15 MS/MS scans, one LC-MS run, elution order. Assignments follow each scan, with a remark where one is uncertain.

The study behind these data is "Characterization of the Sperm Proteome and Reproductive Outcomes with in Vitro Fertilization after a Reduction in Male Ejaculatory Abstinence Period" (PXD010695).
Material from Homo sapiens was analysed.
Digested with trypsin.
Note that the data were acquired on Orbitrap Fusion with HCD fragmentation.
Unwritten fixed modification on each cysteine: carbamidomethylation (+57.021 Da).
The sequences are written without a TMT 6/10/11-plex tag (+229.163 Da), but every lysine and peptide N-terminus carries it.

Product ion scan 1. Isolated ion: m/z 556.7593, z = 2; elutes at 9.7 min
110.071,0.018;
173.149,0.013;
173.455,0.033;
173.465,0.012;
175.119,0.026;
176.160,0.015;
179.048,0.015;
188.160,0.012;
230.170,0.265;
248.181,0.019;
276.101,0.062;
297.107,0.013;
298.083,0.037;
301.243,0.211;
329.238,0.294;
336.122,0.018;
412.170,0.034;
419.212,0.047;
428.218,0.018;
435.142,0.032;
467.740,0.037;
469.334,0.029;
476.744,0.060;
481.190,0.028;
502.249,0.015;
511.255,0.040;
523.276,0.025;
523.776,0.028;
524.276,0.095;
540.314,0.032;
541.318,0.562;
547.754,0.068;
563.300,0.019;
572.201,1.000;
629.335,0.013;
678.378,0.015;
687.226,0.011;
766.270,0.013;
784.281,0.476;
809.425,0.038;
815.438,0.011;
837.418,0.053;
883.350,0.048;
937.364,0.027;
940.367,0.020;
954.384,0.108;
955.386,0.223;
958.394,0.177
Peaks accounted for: nothing assigned
Call: no reliable match

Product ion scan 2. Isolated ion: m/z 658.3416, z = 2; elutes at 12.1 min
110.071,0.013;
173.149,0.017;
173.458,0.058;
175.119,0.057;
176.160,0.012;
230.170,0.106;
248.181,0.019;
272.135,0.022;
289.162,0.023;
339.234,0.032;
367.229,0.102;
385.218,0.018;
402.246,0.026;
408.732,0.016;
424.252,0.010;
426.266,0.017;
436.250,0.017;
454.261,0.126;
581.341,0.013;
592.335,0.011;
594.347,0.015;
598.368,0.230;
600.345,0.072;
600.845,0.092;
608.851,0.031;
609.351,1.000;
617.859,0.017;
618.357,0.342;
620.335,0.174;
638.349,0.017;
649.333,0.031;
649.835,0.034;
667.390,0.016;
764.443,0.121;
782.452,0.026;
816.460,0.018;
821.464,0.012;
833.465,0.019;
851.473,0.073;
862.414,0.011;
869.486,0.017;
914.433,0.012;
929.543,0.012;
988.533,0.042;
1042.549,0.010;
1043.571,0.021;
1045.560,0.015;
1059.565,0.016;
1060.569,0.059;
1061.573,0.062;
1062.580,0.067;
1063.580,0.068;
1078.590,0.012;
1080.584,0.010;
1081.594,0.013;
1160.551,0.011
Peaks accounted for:
110.071	imm(H)
175.119	y1
230.170	cleaved tag
272.135	y2-NH3
289.162	y2
339.234	a1
367.229	b1
385.218	y3-NH3
402.246	y3
408.732	b6-H3PO4++
424.252	int PVLN
426.266	a2
436.250	b2-H2O
454.261	b2
581.341	y5-NH3
598.368	y5
609.351	p-H3PO4++
620.335	b4-H3PO4
649.333	p-H2O++
649.835	p-H2O++ M+1
667.390	y6-H3PO4
764.443	y7-H3PO4
816.460	b6-H3PO4
851.473	y8-H3PO4
862.414	y7
914.433	b6
929.543	b7-H3PO4
Call: HSPS(+79.97)PVLNR
Estimated probability: 0.99

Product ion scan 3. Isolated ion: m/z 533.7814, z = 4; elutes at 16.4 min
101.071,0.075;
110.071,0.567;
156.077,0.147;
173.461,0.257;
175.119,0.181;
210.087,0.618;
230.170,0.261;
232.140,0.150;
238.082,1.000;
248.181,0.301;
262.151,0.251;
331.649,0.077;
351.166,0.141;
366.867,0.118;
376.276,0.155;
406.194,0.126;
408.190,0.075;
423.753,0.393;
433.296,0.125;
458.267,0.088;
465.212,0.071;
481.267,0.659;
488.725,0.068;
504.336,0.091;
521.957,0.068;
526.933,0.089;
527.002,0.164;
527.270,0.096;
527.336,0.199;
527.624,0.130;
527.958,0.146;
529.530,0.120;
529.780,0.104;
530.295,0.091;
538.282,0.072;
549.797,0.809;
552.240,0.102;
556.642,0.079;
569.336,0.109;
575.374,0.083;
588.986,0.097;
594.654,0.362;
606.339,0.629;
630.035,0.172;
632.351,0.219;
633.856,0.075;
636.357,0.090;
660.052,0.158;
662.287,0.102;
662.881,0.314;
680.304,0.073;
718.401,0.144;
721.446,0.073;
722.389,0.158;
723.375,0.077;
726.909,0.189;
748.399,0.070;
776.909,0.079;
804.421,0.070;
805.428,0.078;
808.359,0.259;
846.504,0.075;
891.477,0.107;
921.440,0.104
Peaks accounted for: nothing assigned
Call: unidentified

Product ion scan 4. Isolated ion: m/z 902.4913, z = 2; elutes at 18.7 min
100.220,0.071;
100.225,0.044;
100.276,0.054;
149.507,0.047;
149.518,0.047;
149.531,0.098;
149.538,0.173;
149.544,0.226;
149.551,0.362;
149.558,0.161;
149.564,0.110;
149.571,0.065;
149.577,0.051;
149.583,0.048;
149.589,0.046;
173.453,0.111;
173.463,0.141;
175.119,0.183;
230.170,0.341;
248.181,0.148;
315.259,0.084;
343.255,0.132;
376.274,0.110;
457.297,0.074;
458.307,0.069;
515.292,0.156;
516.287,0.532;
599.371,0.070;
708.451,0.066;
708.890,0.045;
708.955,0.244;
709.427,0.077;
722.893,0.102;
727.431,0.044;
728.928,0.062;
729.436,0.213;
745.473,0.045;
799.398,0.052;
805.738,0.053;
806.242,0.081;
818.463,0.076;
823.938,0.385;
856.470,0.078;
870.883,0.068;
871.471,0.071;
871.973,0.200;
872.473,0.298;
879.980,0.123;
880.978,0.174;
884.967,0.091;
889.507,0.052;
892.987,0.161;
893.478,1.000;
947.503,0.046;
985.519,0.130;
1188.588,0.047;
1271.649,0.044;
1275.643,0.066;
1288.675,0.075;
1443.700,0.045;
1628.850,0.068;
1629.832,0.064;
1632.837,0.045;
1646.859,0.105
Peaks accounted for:
175.119	y1
230.170	cleaved tag
315.259	a1
343.255	b1
457.297	b2
515.292	y5
599.371	b4
727.431	b5
818.463	y7
856.470	b6
892.987	p-H2O++
893.478	p-NH3++
947.503	y8
985.519	b7
1271.649	b9-NH3
1275.643	y11
1288.675	b9
1443.700	y13-NH3
1628.850	b13
Call: INAAQEEFRPAATR picked at isotope +1
Estimated probability: 0.99

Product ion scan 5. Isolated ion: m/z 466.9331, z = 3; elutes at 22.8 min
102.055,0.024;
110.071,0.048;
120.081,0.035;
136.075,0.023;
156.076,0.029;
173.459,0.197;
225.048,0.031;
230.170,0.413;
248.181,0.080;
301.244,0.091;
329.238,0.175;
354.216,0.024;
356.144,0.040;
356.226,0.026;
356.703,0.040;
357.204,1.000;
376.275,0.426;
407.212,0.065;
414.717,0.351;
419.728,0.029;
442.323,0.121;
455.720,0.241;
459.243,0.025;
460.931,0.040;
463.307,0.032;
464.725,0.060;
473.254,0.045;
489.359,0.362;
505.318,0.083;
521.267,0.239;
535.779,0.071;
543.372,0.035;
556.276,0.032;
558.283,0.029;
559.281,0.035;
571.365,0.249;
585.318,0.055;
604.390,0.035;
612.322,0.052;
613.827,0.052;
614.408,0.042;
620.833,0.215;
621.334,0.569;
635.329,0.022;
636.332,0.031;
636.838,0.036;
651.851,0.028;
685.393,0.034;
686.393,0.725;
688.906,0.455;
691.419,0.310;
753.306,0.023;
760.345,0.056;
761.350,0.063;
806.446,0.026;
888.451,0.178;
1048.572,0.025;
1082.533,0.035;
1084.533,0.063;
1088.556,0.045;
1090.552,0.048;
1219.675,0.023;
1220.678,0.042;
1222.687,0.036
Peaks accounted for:
102.055	imm(E)
225.048	int SD(+21.98)
230.170	cleaved tag
301.244	a1
329.238	b1
357.204	y4++
376.275	y1
414.717	y5++
442.323	b2
460.931	p-H2O+++
489.359	y2
535.779	y7++
543.372	a3
571.365	b3
686.393	b4
Call: VLEDSDLK, carrying a sodium ion in place of a proton (+21.982 Da) at an undetermined site
Estimated probability: 0.90

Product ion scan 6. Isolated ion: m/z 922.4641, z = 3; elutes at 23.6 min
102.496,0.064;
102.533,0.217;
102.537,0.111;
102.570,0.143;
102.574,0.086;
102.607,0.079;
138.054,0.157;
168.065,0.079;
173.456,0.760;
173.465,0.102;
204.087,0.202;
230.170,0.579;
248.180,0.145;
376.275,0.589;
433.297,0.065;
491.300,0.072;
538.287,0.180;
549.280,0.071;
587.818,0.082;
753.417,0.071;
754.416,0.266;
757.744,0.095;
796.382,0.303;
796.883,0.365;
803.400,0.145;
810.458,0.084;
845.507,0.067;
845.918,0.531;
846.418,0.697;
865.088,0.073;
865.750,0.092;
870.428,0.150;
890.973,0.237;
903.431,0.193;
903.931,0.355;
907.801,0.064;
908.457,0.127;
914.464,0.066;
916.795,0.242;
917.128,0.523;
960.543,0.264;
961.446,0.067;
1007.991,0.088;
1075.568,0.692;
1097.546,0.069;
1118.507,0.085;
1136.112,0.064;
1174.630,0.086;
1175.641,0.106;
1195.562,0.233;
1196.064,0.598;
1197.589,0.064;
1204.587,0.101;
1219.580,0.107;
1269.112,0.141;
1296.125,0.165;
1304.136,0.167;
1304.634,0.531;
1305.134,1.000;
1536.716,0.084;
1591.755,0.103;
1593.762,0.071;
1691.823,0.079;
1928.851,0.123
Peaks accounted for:
230.170	cleaved tag
376.275	y1
491.300	y2
538.287	b5++
587.818	b6++
796.382	y12++
796.883	y12++ M+1
845.507	b3
845.918	y13++
846.418	y13++ M+1
903.431	y5
916.795	p-NH3+++
917.128	p-NH3+++ M+1
960.543	b4
1075.568	b5
1174.630	b6
1175.641	b6 M+1
1195.562	b17++
1196.064	b17++ M+1
1219.580	y9
1591.755	y12
Call: EKEDDVPQFTSAGENFDK plus a sodium ion in place of a proton (+21.982 Da), site not determined
Estimated probability: 0.40

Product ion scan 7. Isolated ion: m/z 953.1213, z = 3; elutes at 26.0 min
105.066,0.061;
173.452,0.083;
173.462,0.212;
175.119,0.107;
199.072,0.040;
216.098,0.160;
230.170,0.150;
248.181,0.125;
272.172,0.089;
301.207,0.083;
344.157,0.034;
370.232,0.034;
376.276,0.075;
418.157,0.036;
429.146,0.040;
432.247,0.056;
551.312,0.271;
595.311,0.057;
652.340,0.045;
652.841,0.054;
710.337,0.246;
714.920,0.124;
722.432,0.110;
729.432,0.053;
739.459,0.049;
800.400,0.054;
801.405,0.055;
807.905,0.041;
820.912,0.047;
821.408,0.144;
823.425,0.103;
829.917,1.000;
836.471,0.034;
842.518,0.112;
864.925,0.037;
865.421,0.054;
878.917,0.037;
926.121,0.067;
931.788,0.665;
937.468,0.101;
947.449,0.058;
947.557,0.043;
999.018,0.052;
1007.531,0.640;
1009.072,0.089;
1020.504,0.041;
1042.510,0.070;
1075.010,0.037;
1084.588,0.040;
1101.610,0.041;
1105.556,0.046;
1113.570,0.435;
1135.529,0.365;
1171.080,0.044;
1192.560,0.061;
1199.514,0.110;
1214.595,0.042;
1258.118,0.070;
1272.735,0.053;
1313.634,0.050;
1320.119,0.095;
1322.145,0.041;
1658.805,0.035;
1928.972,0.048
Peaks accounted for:
175.119	y1
230.170	cleaved tag
272.172	y2
301.207	b1
370.232	y6++
432.247	b2
551.312	y9++
595.311	b3
652.340	y11++
652.841	y11++ M+1
710.337	b4
722.432	y6-NH3
739.459	y6
801.405	y14++
820.912	y15-H2O++
821.408	y15-NH3++
823.425	b5
829.917	y15++
836.471	y7-NH3
878.917	y16-NH3++
931.788	p-CH4SO+++
937.468	b6
947.449	p-NH3+++
1020.504	b7-CH4SO
1084.588	y9-NH3
1101.610	y9
1135.529	b8-CH4SO
Call: AMYDLNM(+15.99)N(+0.98)GPSNSDFTNPLTRPR
Estimated probability: 0.90

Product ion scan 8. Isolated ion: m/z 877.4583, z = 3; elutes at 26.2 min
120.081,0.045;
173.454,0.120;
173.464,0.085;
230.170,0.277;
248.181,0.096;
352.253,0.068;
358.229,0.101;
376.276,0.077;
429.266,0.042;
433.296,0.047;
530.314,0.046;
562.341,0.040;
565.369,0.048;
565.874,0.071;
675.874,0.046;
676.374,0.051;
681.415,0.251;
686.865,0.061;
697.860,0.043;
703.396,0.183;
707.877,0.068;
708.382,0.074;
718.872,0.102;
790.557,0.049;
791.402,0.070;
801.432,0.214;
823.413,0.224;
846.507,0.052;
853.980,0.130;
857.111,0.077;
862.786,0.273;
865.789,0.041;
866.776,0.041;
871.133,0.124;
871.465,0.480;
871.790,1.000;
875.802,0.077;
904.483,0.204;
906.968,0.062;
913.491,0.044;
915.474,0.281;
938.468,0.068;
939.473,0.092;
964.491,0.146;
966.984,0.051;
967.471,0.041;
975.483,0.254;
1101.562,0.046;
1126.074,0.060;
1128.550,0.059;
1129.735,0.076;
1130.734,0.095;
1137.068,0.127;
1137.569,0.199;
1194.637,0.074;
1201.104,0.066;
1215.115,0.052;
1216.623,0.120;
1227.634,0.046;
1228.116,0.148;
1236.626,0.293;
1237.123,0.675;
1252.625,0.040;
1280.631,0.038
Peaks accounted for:
120.081	imm(F)
230.170	cleaved tag
358.229	b1
376.276	y1
429.266	b2
433.296	y2
530.314	b3
675.874	y10++
676.374	y10++ M+1
681.415	y4
718.872	b11++
823.413	b6
871.790	p-NH3+++
904.483	y14++
975.483	b16++
1101.562	y18++
1137.068	y19++
1137.569	y19++ M+1
1194.637	y9
1280.631	b10
Call: QATVGDINTERPGMLDFTGK with a sodium ion in place of a proton (+21.982 Da) (unlocalised)
Estimated probability: 0.40

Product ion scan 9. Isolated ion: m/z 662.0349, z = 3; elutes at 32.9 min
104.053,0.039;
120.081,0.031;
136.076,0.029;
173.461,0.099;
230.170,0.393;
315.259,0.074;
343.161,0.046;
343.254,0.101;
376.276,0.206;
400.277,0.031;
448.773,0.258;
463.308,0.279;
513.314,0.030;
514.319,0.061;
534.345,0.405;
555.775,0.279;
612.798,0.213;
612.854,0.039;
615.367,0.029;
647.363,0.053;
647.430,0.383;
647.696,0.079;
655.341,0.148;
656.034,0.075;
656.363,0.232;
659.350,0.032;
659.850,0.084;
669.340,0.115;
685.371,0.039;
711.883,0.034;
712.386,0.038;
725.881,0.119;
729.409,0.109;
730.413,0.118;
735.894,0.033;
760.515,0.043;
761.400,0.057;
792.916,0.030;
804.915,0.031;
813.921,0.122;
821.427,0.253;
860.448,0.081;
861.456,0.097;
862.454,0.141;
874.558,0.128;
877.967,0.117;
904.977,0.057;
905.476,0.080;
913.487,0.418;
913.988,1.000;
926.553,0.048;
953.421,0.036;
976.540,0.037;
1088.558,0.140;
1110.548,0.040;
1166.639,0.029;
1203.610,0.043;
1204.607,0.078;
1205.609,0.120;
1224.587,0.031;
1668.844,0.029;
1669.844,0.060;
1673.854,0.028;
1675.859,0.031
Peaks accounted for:
104.053	imm(M)
230.170	cleaved tag
315.259	a1
343.254	b1
376.276	y1
400.277	b2
463.308	y2
514.319	b3
534.345	y3
615.367	b4
647.430	y4
656.034	p-H2O+++
656.363	p-NH3+++
685.371	y11++
712.386	b6-NH3
729.409	b6
735.894	y12++
760.515	y5
792.916	y13++
821.427	y14++
860.448	b7
874.558	y6
1110.548	b9
1224.587	b10
Call: IGNTGGMLDNILASK plus a sodium ion in place of a proton (+21.982 Da), site not determined
Estimated probability: 0.90

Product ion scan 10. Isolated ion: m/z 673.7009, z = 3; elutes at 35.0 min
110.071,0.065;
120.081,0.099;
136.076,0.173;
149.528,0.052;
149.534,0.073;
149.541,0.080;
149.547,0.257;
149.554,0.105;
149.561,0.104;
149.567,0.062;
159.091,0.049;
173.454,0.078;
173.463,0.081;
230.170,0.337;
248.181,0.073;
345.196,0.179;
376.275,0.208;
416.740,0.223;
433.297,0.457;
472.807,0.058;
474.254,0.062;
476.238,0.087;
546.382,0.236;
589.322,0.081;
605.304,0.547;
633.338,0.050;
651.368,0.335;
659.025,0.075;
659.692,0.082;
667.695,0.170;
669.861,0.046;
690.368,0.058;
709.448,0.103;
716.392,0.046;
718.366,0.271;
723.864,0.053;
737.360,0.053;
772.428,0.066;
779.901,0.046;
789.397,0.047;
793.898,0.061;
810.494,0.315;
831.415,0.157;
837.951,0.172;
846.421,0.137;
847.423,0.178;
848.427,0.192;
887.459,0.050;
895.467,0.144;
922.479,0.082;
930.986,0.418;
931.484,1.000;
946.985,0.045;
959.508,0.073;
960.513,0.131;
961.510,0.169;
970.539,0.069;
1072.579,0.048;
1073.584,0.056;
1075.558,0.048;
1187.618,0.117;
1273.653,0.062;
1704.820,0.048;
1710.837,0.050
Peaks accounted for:
136.076	imm(Y)
230.170	cleaved tag
345.196	b1
376.275	y1
433.297	y2
474.254	y6++
476.238	b2
546.382	y3
589.322	b3
651.368	y10++
667.695	p-H2O+++
690.368	a4
709.448	y4
718.366	b4
772.428	y12++
789.397	b5
810.494	y5
837.951	y13++
846.421	b6
959.508	b7
Call: DMLEAGILDTYLGK, carrying a sodium ion in place of a proton (+21.982 Da) at an undetermined site
Estimated probability: 0.90

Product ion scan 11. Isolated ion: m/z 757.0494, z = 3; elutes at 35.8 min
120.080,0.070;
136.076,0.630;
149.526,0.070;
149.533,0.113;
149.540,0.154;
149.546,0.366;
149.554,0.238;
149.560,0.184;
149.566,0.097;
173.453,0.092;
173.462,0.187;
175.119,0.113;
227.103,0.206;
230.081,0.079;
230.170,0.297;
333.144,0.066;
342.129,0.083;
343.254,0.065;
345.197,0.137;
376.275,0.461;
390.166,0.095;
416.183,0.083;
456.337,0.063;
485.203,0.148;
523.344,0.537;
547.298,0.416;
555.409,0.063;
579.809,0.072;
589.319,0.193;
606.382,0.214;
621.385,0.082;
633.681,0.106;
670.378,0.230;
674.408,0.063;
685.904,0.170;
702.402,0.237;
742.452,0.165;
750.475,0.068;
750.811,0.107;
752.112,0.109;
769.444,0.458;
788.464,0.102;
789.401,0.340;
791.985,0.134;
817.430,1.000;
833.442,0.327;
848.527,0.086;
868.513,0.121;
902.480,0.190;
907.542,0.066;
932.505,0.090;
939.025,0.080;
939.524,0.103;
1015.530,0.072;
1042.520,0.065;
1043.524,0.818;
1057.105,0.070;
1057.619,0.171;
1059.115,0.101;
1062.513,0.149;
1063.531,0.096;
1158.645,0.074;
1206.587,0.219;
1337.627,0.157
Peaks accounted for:
120.080	imm(F)
136.076	imm(Y)
227.103	int PE
230.170	cleaved tag
342.129	int DPE
345.197	b1
376.275	y1
390.166	int PEY
523.344	y2
589.319	b3
606.382	y3-CH4SO
670.378	y3
674.408	a4
702.402	b4
769.444	y4-CH4SO
817.430	b5
833.442	y4
868.513	y5-CH4SO
932.505	y5
1015.530	a7
1043.524	b7
1206.587	b8
1337.627	b9
Call: DPFIDPEYMVYM(+15.99)FK
Estimated probability: 0.99

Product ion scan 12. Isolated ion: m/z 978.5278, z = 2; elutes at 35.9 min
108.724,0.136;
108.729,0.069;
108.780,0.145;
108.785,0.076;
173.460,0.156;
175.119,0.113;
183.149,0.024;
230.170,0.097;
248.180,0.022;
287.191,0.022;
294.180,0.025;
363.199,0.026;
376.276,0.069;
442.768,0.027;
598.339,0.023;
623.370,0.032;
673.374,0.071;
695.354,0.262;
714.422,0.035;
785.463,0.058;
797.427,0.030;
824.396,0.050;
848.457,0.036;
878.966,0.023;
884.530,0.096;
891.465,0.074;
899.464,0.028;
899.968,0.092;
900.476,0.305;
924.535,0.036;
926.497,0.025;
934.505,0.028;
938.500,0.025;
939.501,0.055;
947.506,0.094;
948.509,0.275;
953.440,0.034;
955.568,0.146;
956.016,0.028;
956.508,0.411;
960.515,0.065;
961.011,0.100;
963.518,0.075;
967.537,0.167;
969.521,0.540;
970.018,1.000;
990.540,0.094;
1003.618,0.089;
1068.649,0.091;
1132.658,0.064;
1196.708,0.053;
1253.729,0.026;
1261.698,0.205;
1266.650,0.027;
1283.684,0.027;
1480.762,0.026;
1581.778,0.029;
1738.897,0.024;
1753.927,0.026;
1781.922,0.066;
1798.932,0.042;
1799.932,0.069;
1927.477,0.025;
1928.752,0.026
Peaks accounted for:
175.119	y1
230.170	cleaved tag
287.191	b1
363.199	y3
695.354	b5
824.396	b6
953.440	b7
969.521	p-H2O++
970.018	p-NH3++
1003.618	y9
1132.658	y10
1261.698	y11
1266.650	b10
1480.762	b12
1781.922	b15
Call: GLGTDEESILTLLTSR plus a sodium ion in place of a proton (+21.982 Da), site not determined
Estimated probability: 0.90

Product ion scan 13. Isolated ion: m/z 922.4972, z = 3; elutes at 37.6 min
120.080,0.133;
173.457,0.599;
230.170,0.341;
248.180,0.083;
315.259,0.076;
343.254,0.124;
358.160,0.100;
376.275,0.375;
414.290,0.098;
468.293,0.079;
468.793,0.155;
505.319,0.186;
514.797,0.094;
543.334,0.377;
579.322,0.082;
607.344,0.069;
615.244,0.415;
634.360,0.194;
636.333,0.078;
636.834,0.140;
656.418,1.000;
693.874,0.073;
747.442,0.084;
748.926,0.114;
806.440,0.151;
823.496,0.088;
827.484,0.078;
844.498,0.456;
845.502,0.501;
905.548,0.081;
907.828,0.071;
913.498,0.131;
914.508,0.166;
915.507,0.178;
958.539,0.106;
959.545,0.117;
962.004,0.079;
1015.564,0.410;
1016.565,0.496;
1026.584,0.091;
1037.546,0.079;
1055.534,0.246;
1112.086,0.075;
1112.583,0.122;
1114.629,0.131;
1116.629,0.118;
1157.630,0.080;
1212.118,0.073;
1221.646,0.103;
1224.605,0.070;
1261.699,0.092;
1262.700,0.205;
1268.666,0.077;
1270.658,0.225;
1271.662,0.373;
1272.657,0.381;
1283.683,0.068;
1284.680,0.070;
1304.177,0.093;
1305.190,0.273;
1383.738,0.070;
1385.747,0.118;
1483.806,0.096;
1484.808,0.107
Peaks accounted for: nothing assigned
Call: unassigned

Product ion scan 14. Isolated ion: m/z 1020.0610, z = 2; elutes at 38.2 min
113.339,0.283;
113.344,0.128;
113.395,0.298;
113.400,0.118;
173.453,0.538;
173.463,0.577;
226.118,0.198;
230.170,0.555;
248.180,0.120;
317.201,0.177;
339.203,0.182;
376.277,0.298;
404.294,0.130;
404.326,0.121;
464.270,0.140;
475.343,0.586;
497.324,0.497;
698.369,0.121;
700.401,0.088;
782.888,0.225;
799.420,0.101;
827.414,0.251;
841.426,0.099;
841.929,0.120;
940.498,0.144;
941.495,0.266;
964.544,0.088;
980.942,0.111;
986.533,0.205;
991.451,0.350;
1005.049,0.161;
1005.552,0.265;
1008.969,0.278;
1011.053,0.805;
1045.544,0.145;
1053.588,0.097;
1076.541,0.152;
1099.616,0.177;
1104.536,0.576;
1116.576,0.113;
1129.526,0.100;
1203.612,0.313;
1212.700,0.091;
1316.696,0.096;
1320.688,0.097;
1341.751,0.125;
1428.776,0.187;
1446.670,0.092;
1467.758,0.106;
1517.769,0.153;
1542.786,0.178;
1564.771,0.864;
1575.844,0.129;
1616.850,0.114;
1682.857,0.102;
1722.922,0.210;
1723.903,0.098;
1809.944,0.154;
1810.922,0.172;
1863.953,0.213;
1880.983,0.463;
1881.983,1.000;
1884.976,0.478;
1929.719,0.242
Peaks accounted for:
230.170	cleaved tag
317.201	b1
376.277	y1
464.270	b2
475.343	y2
698.369	b4
799.420	a5
827.414	b5
940.498	b6
986.533	y7
1011.053	p-H2O++
1053.588	b7
1099.616	y8
1212.700	y9
1341.751	y10
1428.776	y11
1564.771	b12
1575.844	y12
1722.922	y13
Call: SFFSEIISSISDVK plus a sodium ion in place of a proton (+21.982 Da), site not determined
Estimated probability: 0.90

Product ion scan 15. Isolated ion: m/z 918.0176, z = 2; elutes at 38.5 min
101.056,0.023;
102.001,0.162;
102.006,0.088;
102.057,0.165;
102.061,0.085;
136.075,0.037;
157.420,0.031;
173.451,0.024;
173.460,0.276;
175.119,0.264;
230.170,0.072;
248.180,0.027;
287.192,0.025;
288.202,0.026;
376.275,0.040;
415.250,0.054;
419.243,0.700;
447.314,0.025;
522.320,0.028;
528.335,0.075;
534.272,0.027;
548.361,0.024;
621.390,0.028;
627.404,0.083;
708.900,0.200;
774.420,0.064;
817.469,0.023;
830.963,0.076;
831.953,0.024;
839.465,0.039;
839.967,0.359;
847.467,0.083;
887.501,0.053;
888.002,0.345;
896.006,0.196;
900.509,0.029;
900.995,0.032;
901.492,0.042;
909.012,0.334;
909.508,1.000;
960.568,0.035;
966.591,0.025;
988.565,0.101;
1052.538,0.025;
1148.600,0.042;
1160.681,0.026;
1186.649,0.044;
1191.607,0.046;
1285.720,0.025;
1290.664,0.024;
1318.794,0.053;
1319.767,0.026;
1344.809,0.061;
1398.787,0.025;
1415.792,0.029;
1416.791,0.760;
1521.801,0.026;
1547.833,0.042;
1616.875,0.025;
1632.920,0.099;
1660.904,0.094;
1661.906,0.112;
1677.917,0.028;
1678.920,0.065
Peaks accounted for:
175.119	y1
230.170	cleaved tag
287.192	b1
288.202	y2
415.250	b2
419.243	y3
528.335	b3
534.272	y4
627.404	b4
847.467	y7
909.012	p-H2O++
909.508	p-NH3++
960.568	a7
988.565	b7
1191.607	y10-NH3
1290.664	y11-NH3
1398.787	b11-H2O
1416.791	b11
1547.833	b12
1632.920	a13
1660.904	b13
1661.906	b13 M+1
Call: GQLVPLETVLDMLR, carrying a sodium ion in place of a proton (+21.982 Da) at an undetermined site
Estimated probability: 0.90